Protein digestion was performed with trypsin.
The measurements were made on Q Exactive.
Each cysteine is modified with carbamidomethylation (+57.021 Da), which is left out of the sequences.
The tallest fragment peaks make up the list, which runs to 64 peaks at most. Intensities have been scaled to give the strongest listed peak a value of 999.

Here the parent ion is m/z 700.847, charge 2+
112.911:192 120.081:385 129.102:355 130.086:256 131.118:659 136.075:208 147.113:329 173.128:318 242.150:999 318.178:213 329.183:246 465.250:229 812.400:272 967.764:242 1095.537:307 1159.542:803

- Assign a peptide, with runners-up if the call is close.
  IQSM(+15.99)LAEFFNGK (prob. 99%)

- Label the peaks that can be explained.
  147.11 [y1 +K], 318.18 [y3 +NG], 465.25 [y4 +F], 812.40 [y7 +AEF], 1159.54 [y10 +SM(+15.99)L], 242.15 [b2 +IQ], 329.18 [b3 +S], 129.10 [y1-H2O], 130.09 [y1-NH3], 120.08 [immonium F]

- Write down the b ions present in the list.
  b2 and b3.

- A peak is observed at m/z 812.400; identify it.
  The identity of the m/z 812.400 peak is y7: the last 7 residues (AEFFNGK), charge 1+.